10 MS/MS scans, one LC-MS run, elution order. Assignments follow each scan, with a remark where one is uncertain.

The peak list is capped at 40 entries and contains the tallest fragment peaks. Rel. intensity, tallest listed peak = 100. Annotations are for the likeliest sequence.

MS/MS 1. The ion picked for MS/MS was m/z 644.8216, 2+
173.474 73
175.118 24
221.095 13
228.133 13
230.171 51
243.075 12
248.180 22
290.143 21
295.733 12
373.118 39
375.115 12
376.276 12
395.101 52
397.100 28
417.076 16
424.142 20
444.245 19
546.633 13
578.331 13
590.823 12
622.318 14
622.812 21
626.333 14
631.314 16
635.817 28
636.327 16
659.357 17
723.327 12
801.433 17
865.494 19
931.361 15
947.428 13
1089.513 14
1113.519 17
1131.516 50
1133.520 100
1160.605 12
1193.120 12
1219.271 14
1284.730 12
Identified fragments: nothing assigned
Assignment: no peptide assigned
Neutral mass: 1287.629 Da

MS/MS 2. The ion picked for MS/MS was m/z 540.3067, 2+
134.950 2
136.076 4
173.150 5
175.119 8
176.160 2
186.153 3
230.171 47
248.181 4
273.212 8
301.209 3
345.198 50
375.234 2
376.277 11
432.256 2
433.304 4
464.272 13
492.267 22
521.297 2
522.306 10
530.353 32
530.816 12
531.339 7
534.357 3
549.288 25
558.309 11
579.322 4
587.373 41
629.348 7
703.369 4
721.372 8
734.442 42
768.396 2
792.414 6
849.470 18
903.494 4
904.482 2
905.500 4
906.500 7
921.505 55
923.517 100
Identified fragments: y1 175.12 | y4 522.31 | b1 301.21 | b4 558.31 | b5 629.35 | b6 792.41 | b7 905.50 | a1 273.21 | imm. Y 136.08 | tag ion 230.17
Assignment: [+229.1629]-AAADAYLR (70%)
Neutral mass: 1078.599 Da

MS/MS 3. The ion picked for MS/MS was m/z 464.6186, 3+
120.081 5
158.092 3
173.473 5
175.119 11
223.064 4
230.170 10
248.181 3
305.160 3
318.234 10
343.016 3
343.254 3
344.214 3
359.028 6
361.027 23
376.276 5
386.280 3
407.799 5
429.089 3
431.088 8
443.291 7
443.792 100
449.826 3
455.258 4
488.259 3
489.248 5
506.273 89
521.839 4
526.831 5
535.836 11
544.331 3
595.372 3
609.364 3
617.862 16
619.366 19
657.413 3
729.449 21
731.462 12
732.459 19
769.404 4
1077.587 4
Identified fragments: y1 175.12 | y4 506.27 | b1 343.25 | b3^2+ 386.28 | b4^2+ 443.79 | b6^2+ 535.84 | b7^2+ 609.36 | y1-NH3 158.09 | y2-NH3 305.16 | y4-H2O 488.26 | y4-NH3 489.25 | b6-H2O^2+ 526.83 | internal K[+229.1629]AD 544.33 | imm. F 120.08 | tag ion 230.17
Assignment: [+229.1629]-LK[+229.1629]ADPSFR (85%)
Error: +0.1 ppm
Intensity explained: 57%
Neutral mass: 1390.834 Da

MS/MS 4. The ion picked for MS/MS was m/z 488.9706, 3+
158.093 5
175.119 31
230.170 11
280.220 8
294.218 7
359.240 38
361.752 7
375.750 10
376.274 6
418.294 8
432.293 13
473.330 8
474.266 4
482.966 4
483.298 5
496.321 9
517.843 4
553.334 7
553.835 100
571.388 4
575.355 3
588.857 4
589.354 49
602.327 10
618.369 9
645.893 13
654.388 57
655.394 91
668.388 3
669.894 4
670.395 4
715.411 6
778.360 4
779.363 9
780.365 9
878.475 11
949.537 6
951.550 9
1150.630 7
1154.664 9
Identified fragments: y1 175.12 | y3 359.24 | y4 474.27 | y5 602.33 | y6 715.41 | y7 878.48 | b1^2+ 294.22 | b2^2+ 375.75 | b3^2+ 432.29 | b4^2+ 496.32 | b5^2+ 553.84 | b6^2+ 589.35 | b7^2+ 645.89 | y1-NH3 158.09 | prec-H2O^3+ 482.97 | prec-NH3^3+ 483.30 | tag ion 230.17
Assignment: [+229.1629]-K[+229.1629]YIQDAIR (99%)
Error: +2.3 ppm
Intensity explained: 54%
Neutral mass: 1463.890 Da

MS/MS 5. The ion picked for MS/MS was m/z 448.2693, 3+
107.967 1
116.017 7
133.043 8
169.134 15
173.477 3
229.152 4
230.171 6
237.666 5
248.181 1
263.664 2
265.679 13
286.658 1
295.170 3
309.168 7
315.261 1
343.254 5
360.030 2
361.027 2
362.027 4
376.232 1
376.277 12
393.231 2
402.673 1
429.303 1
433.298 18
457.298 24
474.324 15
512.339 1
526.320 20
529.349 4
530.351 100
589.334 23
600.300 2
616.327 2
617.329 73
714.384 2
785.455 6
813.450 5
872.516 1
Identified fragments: y1 376.28 | y2 433.30 | y3 530.35 | y3^2+ 265.68 | b1 343.25 | b2 457.30 | b3 617.33 | b4 714.38 | b5 813.45 | y3-H2O 512.34 | b3-NH3 600.30 | a1 315.26 | a2 429.30 | a3 589.33 | a5 785.46 | imm. C(cam) 133.04 | tag ion 230.17
Assignment: [+229.1629]-LNC[+57.0215]PVPGK[+229.1629] (98%)
Error: +1.2 ppm
Intensity explained: 74%
Neutral mass: 1341.786 Da

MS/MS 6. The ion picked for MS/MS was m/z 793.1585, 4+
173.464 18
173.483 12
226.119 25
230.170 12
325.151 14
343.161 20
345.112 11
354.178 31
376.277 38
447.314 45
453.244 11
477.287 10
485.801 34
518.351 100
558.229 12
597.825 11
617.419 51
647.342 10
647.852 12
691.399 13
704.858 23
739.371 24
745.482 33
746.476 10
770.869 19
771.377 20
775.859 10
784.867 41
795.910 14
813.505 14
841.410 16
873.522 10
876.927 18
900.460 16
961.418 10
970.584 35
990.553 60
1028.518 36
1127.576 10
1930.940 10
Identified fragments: nothing assigned
Assignment: unidentified
Neutral mass: 3168.605 Da

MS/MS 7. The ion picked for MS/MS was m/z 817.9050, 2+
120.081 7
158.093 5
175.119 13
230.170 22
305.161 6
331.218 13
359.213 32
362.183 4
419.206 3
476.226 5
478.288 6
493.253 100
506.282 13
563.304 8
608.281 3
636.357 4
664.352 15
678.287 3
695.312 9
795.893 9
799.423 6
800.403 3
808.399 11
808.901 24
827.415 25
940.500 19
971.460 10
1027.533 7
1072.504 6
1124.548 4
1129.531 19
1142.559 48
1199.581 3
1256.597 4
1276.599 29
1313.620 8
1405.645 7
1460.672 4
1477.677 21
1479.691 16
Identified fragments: y1 175.12 | y5 493.25 | y6 608.28 | y7 695.31 | y8 808.40 | y9 971.46 | y10 1072.50 | y11 1129.53 | y12 1276.60 | b1 359.21 | b2 506.28 | b3 563.30 | b4 664.35 | b5 827.42 | b6 940.50 | b7 1027.53 | b8 1142.56 | b9 1199.58 | b10 1256.60 | b11 1313.62 | y1-NH3 158.09 | y2-NH3 305.16 | y3-NH3 362.18 | y4-NH3 419.21 | y5-NH3 476.23 | y7-NH3 678.29 | b8-H2O 1124.55 | a1 331.22 | a2 478.29 | a4 636.36 | a5 799.42 | prec-H2O^2+ 808.90 | imm. F 120.08 | tag ion 230.17
Assignment: [+229.1629]-EFGTYLSDGGGFR (99%)
Error: +0.9 ppm
Intensity explained: 89%
Organism: Chlamydomonas reinhardtii
Neutral mass: 1633.795 Da

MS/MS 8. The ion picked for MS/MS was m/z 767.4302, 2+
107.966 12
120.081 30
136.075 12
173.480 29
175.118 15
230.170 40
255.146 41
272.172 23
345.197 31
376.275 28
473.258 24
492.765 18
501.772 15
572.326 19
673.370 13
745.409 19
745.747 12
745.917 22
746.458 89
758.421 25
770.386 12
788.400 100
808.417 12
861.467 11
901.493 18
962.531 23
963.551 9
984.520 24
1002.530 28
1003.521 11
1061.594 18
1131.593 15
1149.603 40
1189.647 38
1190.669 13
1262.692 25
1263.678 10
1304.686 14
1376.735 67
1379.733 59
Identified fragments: y1 175.12 | y2 272.17 | y6 746.46 | y7 861.47 | y8 962.53 | y9 1061.59 | y10 1189.65 | b1 345.20 | b2 473.26 | b3 572.33 | b4 673.37 | b5 788.40 | b6 901.49 | b7 1002.53 | b8 1149.60 | b9 1262.69 | y2-NH3 255.15 | b5-H2O 770.39 | b7-H2O 984.52 | b8-H2O 1131.59 | prec-H2O^2+ 758.42 | imm. F 120.08 | tag ion 230.17
Assignment: [+229.1629]-DQVTDLTFLPR (99%)
Error: +3.7 ppm
Intensity explained: 66%
Organism: Chlamydomonas reinhardtii
Neutral mass: 1532.846 Da

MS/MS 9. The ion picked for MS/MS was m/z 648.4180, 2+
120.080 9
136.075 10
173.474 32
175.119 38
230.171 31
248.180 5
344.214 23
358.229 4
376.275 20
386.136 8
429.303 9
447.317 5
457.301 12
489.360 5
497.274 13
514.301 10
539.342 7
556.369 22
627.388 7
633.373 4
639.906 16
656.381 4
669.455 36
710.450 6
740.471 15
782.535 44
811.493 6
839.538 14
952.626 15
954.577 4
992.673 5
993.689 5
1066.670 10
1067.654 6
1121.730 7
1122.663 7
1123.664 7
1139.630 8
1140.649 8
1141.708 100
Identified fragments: y1 175.12 | y4 514.30 | y5 627.39 | y6 740.47 | y7 839.54 | y8 952.63 | b1 344.21 | b2 457.30 | b3 556.37 | b4 669.46 | b5 782.54 | b7 992.67 | b8 1121.73 | y4-NH3 497.27 | b3-NH3 539.34 | a2 429.30 | prec-NH3^2+ 639.91 | tag ion 230.17
Assignment: [+229.1629]-NLVLLPIER (98%)
Error: +3.0 ppm
Intensity explained: 54%
Organism: Chlamydomonas reinhardtii
Neutral mass: 1294.821 Da

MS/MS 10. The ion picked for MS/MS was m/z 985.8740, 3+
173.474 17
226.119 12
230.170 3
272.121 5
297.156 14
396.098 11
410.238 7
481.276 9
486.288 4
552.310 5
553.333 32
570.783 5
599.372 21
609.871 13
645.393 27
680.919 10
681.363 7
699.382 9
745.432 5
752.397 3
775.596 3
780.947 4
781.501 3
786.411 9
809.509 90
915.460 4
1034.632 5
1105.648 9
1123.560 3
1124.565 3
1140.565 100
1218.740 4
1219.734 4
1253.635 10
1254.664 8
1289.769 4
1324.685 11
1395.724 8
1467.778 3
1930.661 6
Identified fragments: y6 699.38 | y7 786.41 | y8 915.46 | y10 1140.57 | y10^2+ 570.78 | y12 1324.69 | y13 1395.72 | b3 486.29 | b4 599.37 | b6 809.51 | b9 1105.65 | b10 1218.74 | b11 1289.77 | y6-H2O 681.36 | internal PQ 226.12 | internal PQA 297.16 | internal IPQA 410.24 | internal PQALA 481.28 | internal PQALAA 552.31 | tag ion 230.17 | b10 13C 1219.73
Assignment: [+229.1629]-AANIPIPQALAAEAAALPQESPAEVQR (99%)
Error: -0.9 ppm
Intensity explained: 66%
Organism: Chlamydomonas reinhardtii
Neutral mass: 2954.600 Da

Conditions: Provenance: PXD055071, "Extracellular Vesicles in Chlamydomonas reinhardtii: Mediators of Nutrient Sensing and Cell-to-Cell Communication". The analysed material came from Chlamydomonas reinhardtii. Proteolysis: trypsin. Note that the data were acquired on Orbitrap Fusion with HCD fragmentation.